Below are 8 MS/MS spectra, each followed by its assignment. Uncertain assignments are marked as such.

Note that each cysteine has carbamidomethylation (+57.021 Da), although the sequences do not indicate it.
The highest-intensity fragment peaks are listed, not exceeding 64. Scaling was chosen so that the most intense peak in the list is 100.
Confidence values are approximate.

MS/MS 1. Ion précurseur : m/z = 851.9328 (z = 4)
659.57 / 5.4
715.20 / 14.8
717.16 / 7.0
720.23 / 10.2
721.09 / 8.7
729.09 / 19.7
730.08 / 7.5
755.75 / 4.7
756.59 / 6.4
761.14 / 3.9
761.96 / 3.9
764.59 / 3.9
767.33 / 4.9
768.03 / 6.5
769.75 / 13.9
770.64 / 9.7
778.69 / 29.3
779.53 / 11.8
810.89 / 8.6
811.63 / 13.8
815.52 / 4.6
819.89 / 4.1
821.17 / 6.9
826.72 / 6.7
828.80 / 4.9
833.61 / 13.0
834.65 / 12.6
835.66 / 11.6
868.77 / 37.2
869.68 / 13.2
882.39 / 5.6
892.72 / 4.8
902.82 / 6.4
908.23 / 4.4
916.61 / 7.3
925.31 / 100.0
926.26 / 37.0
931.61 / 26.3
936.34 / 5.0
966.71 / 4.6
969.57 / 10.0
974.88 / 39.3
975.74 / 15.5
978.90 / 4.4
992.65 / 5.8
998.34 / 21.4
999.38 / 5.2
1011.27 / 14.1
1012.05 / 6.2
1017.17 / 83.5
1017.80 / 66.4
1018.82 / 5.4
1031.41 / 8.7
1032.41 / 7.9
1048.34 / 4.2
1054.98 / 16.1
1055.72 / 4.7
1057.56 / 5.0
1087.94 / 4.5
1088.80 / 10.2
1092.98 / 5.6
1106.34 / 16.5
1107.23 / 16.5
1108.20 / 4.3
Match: GANIGSLFCHATNLVLDSTDFLGEVITKPGTR picked at isotope +1, highly likely, 90%
Modified residues: only the fixed ones
Protein: Uncharacterized protein (CHLRE_09g391282v5, A0A2K3DE62)
Ions assigned: 729.09 = b(14)^2+; 778.69 = b(15)^2+; 810.89 = y(15)^2+; 868.77 = y(16)^2+; 925.31 = y(17)^2+; 974.88 = y(18)^2+; 1017.17 = y(28)^3+; 1031.41 = y(19)^2+

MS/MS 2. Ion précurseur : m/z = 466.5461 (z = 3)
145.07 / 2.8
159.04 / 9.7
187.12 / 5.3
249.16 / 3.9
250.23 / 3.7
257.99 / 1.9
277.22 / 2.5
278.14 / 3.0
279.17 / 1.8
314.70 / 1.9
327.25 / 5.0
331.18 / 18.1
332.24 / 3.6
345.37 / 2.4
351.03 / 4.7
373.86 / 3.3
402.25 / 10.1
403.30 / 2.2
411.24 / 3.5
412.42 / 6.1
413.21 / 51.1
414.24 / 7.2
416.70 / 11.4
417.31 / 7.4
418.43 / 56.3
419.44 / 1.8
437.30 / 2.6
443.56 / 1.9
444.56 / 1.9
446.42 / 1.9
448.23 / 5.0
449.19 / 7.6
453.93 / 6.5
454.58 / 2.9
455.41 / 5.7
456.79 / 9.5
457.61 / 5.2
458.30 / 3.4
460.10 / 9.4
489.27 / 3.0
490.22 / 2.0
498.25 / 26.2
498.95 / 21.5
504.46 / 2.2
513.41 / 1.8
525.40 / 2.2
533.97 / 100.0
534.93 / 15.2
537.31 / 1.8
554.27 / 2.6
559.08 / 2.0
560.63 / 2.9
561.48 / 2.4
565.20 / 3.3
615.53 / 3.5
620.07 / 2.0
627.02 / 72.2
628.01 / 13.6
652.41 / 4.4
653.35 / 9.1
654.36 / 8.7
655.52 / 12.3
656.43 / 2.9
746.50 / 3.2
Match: SGWAYGFDAHTGK picked at isotope +1, almost certain, 99%
Modified residues: none
Protein: Pyrrolo-quinoline quinone repeat domain-containing protein (CHLRE_06g256350v5, A0A2K3DMC5)
Ions assigned: 145.07 = b(2); 159.04 = imm(W); 331.18 = b(3); 402.25 = b(4); 403.30 = b(4) 13C; 416.70 = y(8)^2+; 418.43 = y(11)^3+; 498.25 = y(9)^2+; 533.97 = y(10)^2+; 565.20 = b(5); 627.02 = y(11)^2+; 655.52 = y(12)^2+

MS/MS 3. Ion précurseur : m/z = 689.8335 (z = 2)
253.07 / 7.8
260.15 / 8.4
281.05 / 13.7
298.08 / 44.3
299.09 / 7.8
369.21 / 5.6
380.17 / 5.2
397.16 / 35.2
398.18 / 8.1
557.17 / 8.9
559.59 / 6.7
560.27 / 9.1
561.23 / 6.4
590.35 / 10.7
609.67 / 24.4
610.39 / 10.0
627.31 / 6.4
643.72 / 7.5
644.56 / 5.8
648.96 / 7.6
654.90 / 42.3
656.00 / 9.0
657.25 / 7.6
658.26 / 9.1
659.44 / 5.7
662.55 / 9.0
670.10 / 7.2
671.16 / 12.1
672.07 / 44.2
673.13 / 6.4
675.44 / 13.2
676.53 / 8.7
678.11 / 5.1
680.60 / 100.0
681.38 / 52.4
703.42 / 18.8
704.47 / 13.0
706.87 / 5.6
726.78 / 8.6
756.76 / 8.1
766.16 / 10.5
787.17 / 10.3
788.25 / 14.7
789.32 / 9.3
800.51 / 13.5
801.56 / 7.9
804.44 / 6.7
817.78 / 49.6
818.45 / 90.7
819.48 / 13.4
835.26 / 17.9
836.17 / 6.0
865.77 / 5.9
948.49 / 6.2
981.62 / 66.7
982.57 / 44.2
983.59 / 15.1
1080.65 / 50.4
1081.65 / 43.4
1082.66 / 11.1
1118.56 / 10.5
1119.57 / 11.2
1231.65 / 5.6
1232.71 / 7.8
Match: CHVYDICAVLK picked at isotope +1, almost certain, 99%
Modified residues: only the fixed ones
Protein: NAD-dependent epimerase/dehydratase domain-containing protein (CHLRE_14g628500v5, A0A2K3CYJ2)
Ions assigned: 260.15 = y(2); 281.05 = b(2)-17; 298.08 = b(2); 369.21 = a(3); 380.17 = b(3)-17; 397.16 = b(3); 398.18 = b(3) 13C; 560.27 = b(4); 590.35 = y(5); 609.67 = y(10)^2+; 680.60 = prec-18^2+; 703.42 = y(6); 788.25 = b(6); 789.32 = b(6) 13C; 800.51 = y(7)-18; 801.56 = y(7)-18 13C; 818.45 = y(7); 819.48 = y(7) 13C; 948.49 = b(7); 981.62 = y(8); 982.57 = y(8) 13C; 1080.65 = y(9); 1081.65 = y(9) 13C; 1118.56 = b(9); 1231.65 = b(10)

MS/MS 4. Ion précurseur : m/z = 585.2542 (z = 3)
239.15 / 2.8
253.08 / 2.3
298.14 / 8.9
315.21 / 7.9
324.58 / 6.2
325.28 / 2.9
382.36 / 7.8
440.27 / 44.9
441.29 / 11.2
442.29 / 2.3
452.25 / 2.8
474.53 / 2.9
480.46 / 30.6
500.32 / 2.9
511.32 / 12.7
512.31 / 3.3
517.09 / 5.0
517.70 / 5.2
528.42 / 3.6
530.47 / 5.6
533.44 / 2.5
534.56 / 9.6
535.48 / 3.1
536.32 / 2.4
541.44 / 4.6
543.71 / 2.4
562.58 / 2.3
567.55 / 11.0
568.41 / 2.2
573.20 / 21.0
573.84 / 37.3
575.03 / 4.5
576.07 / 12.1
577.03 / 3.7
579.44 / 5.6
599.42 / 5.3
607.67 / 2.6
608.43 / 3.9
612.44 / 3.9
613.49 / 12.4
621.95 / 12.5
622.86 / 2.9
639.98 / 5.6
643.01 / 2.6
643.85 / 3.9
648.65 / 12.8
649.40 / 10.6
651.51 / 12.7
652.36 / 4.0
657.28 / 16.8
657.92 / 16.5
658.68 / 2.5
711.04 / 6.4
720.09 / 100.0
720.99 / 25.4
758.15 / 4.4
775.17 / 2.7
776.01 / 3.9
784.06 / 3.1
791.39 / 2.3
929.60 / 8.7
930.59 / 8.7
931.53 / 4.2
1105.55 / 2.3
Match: WQHDMYEDHAPAPR picked at isotope +1, almost certain, 99%
Modified residues: none
Protein: RRM domain-containing protein (CHLRE_10g462250v5, A0A2K3DBZ4)
Ions assigned: 298.14 = b(2)-17; 315.21 = b(2); 382.36 = y(7)^2+; 440.27 = y(4); 441.29 = y(4) 13C; 452.25 = b(3); 480.46 = y(12)^3+; 511.32 = y(5); 512.31 = y(5) 13C; 528.42 = y(9)^2+; 621.95 = b(9)^2+; 651.51 = y(11)^2+; 657.28 = b(10)^2+; 720.09 = y(12)^2+; 784.06 = y(13)^2+; 1105.55 = b(8)

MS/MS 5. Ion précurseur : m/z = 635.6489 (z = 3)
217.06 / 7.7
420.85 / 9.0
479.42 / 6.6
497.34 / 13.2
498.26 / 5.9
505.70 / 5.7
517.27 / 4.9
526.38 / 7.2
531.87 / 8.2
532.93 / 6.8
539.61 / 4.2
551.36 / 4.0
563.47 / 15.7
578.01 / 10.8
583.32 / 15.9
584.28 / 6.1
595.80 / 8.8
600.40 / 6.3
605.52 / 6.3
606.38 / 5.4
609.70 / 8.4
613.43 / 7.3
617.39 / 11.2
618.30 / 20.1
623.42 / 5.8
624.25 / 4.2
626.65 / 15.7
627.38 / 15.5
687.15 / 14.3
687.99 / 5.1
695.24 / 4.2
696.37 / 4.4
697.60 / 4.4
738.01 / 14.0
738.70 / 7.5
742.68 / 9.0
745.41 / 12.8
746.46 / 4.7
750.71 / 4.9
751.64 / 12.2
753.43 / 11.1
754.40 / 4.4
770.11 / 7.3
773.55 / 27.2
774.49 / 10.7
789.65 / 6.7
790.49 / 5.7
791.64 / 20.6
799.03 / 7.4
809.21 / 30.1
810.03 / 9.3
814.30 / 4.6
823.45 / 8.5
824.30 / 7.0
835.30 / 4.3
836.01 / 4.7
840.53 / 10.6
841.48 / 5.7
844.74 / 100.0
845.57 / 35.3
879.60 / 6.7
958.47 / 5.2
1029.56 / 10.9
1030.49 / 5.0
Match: SEADEYKAGLSGLGEHIK picked at isotope +1, almost certain, 99%
Modified residues: none
Protein: Ribosome assembly factor mrt4 (CHLRE_06g261700v5, A0A2K3DMS1)
Ions assigned: 217.06 = b(2); 420.85 = y(8)^2+; 505.70 = y(10)^2+; 526.38 = y(4); 563.47 = y(16)^3+; 583.32 = y(5); 584.28 = y(5) 13C; 595.80 = b(12)-18^2+; 687.15 = y(13)^2+; 695.24 = b(6); 696.37 = y(6); 745.41 = b(15)-18^2+; 751.64 = y(14)^2+; 753.43 = y(7); 809.21 = y(15)^2+; 823.45 = b(7) or y(8)-17; 840.53 = y(8); 841.48 = y(8) 13C; 844.74 = y(16)^2+; 879.60 = b(17)^2+

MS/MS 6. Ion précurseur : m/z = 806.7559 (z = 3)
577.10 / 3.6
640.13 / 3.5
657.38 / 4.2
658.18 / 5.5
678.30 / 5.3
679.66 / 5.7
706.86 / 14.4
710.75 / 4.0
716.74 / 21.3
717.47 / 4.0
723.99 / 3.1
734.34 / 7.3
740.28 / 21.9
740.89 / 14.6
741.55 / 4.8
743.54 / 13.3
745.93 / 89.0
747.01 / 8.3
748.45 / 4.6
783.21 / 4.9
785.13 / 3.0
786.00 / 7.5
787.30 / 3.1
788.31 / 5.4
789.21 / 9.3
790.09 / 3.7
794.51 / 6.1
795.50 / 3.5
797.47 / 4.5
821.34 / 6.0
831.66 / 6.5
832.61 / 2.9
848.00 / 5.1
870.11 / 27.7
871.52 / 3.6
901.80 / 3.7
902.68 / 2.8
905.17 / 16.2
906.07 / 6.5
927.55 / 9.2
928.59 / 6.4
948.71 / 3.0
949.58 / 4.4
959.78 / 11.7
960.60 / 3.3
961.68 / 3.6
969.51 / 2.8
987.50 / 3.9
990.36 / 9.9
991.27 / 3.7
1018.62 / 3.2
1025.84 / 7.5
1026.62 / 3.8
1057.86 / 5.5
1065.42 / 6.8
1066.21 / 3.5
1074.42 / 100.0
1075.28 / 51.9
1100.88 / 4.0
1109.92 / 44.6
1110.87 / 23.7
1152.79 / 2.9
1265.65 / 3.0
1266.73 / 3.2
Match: AKAPAGLFGGFFTPKPAGPTAEER picked at isotope +1, almost certain, 99%
Modified residues: none
Protein: NAD(P)-binding domain-containing protein (CHLRE_06g269050v5, A0A2K3DN68)
Ions assigned: 716.74 = y(21)^3+; 740.28 = y(22)^3+; 745.93 = b(15)^2+; 905.17 = y(17)^2+; 927.55 = y(9); 928.59 = y(9) 13C; 961.68 = y(18)^2+; 990.36 = y(19)^2+; 1074.42 = y(21)^2+; 1109.92 = y(22)^2+; 1265.65 = b(13)

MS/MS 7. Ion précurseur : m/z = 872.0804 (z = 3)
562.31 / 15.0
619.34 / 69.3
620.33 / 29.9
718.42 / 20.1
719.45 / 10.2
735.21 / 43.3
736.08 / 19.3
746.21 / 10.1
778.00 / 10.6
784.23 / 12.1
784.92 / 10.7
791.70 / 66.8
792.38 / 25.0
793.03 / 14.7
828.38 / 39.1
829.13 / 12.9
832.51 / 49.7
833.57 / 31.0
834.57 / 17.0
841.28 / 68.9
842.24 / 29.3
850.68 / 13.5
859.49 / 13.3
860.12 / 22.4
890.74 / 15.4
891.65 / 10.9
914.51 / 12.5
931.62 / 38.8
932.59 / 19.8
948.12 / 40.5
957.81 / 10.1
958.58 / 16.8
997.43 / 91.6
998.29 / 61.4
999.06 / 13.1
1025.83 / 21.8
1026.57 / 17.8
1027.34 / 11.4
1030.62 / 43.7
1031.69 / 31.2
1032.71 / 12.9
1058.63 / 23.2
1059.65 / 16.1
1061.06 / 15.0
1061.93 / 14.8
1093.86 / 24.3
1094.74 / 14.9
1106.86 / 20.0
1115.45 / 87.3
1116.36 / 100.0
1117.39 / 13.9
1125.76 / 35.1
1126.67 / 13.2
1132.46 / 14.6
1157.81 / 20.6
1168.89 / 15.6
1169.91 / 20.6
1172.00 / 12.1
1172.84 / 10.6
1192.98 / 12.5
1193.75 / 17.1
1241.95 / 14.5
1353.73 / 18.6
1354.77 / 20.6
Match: MPAQGTLSGDSSKPVVWYNDASFR picked at isotope +1, more likely than not, 80%
Ions assigned: 784.92 = y(13)^2+; 828.38 = y(14)^2+ or y(23)^3+; 914.51 = y(16)^2+; 957.81 = y(17)^2+; 1058.63 = y(8) or b(20)-18^2+; 1093.86 = y(20)^2+ or b(21)-18^2+; 1132.46 = b(12); 1157.81 = y(21)^2+; 1192.98 = y(22)^2+; 1241.95 = y(23)^2+; 1353.73 = y(11)

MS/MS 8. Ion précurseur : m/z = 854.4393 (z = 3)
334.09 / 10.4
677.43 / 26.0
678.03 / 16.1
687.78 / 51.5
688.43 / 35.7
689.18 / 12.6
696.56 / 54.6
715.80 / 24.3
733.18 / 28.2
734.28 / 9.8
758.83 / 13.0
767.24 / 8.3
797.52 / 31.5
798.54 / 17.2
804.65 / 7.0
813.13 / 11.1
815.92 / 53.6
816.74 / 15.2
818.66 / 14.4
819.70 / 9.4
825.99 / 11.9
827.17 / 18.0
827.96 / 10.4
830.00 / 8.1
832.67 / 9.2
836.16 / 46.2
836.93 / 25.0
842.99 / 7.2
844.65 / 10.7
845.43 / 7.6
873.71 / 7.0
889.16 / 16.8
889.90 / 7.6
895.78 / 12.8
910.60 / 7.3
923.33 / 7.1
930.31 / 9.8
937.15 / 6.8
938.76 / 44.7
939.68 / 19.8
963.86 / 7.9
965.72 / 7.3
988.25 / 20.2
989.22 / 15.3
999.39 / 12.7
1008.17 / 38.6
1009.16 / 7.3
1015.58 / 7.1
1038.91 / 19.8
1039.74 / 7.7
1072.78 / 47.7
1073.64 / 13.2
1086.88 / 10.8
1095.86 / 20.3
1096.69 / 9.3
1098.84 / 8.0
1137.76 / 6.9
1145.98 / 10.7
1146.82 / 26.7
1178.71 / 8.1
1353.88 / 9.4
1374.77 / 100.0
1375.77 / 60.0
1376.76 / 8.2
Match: LGVTNTVVCNYDGKELPQVLGQR picked at isotope +1, highly likely, 85%
Modified residues: only the fixed ones
Protein: SAM-dependent MTase RsmB/NOP-type domain-containing protein (CHLRE_06g273413v5, A0A2K3DNJ8)
Ions assigned: 688.43 = b(13)-18^2+; 797.52 = y(7); 798.54 = y(7) 13C; 825.99 = b(15)^2+; 873.71 = b(16)-18^2+; 889.16 = y(15)^2+; 910.60 = y(8); 938.76 = y(16)^2+; 988.25 = y(17)^2+; 1038.91 = y(18)^2+; 1095.86 = y(19)^2+; 1145.98 = y(20)^2+

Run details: Biological source: Chlamydomonas reinhardtii. Experimental condition: run type: fraction series; strain: UTEX 2337 (cell wall-less); material: whole cells; extract: nuclear extract (CelLytic PN kit); method: size exclusion fractionation (BioSep-SEC-s4000), Orbitrap Fusion; fraction: 34. enzyme=trypsin. Fragment m/z values are accurate only to about 0.5.